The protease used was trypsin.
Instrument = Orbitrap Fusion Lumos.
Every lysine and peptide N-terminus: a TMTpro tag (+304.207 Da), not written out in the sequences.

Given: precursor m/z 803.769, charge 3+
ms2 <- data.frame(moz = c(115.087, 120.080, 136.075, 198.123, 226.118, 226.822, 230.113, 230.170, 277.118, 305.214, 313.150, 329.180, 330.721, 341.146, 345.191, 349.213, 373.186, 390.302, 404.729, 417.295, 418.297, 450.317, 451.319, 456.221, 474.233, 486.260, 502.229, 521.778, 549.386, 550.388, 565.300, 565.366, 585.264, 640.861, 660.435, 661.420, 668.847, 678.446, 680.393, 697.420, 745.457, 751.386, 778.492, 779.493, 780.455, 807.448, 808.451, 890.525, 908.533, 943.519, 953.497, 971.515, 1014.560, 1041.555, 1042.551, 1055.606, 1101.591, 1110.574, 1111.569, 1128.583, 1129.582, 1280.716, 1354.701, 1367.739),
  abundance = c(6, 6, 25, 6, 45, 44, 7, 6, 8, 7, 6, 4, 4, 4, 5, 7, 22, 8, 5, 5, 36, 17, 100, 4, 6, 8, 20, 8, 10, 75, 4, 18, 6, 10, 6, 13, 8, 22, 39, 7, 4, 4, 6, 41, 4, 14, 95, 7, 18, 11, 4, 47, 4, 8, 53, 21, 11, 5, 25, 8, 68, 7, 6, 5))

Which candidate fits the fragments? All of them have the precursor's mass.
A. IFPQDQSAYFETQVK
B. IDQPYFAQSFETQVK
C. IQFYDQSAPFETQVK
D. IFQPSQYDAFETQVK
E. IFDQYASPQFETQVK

E, sequence IFDQYASPQFETQVK. For the b and y ions, the match counts are 9 for A, 8 for B, 9 for C, 9 for D and 17 for E.

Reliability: 99%
Explained peaks: 451.32 (y1) | 808.45 (b4) | 550.39 (y2) | 1129.58 (b7) | 1042.55 (b6) | 971.52 (b5) | 226.12 (PQ internal) | 779.49 (y4) | 680.39 (b3) | 418.30 (b1) | 1111.57 (b7-H2O) | 136.08 (imm. Y) | 678.45 (y3) | 373.19 (PQF internal) | 1055.61 (y6) | 502.23 (PQFE internal) | 908.53 (y5) | 565.37 (b2) | 661.42 (y3-NH3) | 943.52 (a5) | 1101.59 (a7) | 640.86 (y8++) | 390.30 (a1) | 277.12 (FE internal) | 305.21 (whole tag) | 1280.72 (y8) | 890.53 (y5-H2O) | 230.11 (TQ internal) | 198.12 (PQ-CO internal) | 1354.70 (b9) | 313.15 (SPQ internal) | 660.44 (y3-H2O) | 120.08 (imm. F) | 1367.74 (y9) | 780.46 (a4) | 953.50 (b5-H2O) | 1014.56 (a6) | 329.18 (TQV internal)